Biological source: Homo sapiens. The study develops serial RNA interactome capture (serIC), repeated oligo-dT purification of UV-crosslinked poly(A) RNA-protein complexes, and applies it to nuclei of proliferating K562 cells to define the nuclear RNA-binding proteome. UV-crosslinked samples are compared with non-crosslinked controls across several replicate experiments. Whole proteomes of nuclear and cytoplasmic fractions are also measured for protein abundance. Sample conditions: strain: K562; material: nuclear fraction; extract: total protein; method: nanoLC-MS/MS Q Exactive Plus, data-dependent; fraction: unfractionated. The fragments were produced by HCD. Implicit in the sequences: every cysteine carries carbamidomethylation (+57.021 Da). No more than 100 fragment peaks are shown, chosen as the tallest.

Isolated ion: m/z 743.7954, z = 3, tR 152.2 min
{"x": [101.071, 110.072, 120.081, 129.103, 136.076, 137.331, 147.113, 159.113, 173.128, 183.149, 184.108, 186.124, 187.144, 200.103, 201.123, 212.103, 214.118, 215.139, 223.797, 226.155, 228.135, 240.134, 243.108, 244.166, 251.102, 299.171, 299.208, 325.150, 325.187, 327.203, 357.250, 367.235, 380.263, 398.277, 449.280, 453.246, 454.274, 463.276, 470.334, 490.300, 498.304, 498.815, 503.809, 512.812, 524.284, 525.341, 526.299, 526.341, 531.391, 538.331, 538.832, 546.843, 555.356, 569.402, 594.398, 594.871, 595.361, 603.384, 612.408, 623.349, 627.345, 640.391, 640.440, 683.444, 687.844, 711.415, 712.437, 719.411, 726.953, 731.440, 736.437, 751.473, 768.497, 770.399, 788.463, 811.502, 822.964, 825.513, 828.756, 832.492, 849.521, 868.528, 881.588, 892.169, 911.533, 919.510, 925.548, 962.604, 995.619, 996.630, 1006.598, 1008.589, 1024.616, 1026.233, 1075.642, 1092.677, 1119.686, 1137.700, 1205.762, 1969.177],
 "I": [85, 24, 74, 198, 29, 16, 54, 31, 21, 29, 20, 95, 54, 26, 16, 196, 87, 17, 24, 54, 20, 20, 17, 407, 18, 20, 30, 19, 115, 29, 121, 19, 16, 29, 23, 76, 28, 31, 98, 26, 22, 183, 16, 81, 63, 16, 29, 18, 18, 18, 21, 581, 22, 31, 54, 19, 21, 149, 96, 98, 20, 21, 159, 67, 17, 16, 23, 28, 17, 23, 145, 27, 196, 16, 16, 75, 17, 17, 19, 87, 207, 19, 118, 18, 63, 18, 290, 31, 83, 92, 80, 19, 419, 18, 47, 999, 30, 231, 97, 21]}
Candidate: LGKVTIAQGGVLPNIQAVLLPK
P(correct): 99%
Runners-up: none close
PTMs: none | Chemical formula: C103H181N27O27 | Calculated monoisotopic mass: 2228.3620 Da | Error: +1.1 ppm | Intensity explained: 81% | Cleavages seen: 18 of 21 | Order not shown by the fragments: L1-K3, T5-I6
Fragment assignments: 147.113 -> y1, 244.166 -> y2, 357.250 -> y3, 470.334 -> y4, 569.402 -> y5, 640.440 -> y6, 768.497 -> y7, 881.588 -> y8, 995.619 -> y9, 1092.677 -> y10, 546.843 -> y10²⁺, 1205.762 -> y11, 603.384 -> y11²⁺, 299.208 -> b3, 398.277 -> b4, 612.408 -> b6, 683.444 -> b7, 811.502 -> b8, 868.528 -> b9, 925.548 -> b10, 463.276 -> b10²⁺, 1024.616 -> b11, 512.812 -> b11²⁺, 1137.700 -> b12, 731.440 -> b15²⁺, 129.103 -> y1-H2O, 226.155 -> y2-H2O, 751.473 -> y7-NH3, 1075.642 -> y10-NH3, 538.331 -> y10-NH3²⁺, 594.871 -> y11-NH3²⁺, 380.263 -> b4-H2O, 594.398 -> b6-H2O, 454.274 -> b10-H2O²⁺, 1006.598 -> b11-H2O, 503.809 -> b11-H2O²⁺, 1119.686 -> b12-H2O, 1969.177 -> b20-NH3, 173.128 -> internal VT-CO, 184.108 -> internal PN-CO, 186.124 -> internal GK, 187.144 -> internal TI-CO, 200.103 -> internal AQ, 201.123 -> internal VT, 212.103 -> internal PN, 214.118 -> internal GGV, 215.139 -> internal TI, 228.135 -> internal NI, 243.108 -> internal QGG, 299.171 -> internal QAV, 325.187 -> internal LPN, 327.203 -> internal GGVL, 367.235 -> internal GVLP, 453.246 -> internal PNIQ, 524.284 -> internal PNIQA, 623.349 -> internal PNIQAV, 101.071 -> imm. Q, 538.832 -> y10-NH3²⁺ M+1, 996.630 -> y9 M+1